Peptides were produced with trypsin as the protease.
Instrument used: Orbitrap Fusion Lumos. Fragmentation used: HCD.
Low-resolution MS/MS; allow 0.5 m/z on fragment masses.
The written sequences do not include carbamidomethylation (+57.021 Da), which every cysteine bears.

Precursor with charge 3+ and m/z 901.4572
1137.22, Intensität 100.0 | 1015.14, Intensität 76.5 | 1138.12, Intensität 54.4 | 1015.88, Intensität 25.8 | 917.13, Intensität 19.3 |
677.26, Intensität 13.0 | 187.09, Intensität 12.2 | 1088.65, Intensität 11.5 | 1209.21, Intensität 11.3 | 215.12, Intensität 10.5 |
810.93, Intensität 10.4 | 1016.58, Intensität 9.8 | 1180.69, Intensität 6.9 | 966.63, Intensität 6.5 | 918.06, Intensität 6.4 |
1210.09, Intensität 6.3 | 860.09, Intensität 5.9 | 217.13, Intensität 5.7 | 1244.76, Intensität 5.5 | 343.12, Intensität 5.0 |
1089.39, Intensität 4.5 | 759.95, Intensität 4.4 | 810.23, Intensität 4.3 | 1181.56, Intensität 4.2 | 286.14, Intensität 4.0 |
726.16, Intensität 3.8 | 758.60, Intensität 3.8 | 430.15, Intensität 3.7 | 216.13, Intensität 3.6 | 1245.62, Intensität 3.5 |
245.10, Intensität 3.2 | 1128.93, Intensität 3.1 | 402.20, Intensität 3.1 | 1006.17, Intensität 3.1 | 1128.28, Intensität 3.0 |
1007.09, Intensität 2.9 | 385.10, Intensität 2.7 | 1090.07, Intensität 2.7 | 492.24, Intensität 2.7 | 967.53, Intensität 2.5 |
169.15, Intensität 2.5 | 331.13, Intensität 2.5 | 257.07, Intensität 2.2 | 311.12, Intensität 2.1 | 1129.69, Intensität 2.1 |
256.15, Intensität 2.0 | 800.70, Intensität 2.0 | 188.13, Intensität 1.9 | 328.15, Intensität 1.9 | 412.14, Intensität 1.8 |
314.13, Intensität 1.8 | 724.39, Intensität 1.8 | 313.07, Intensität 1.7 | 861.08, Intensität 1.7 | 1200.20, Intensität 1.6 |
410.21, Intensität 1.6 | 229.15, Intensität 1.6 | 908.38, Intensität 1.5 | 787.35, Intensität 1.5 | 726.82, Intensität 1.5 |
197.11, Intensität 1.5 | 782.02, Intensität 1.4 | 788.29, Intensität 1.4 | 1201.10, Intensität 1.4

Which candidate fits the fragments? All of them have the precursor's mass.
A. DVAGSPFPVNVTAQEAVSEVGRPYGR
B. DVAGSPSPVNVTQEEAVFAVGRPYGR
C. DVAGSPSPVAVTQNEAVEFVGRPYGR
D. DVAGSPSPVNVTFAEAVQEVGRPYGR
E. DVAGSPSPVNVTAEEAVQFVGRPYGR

A: DVAGSPFPVNVTAQEAVSEVGRPYGR. Counting the matched b and y ions gives 17 for A, 12 for B, 12 for C, 11 for D and 11 for E.

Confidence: 0.99
Ion assignments: a2 = 187.09, b2 = 215.12, b3 = 286.14, b4 = 343.12, a5 = 402.20, b5 = 430.15, y4 = 492.24, y19(3+) = 677.26, y20(3+) = 726.16, y21(3+) = 758.60, y14(2+) = 759.95, y16(2+) = 860.09, y17(2+) = 917.13, y19-18(2+) = 1006.17, y19(2+) = 1015.14, y20(2+) = 1088.65, y21(2+) = 1137.22, y22(2+) = 1180.69, y23(2+) = 1209.21, y24(2+) = 1244.76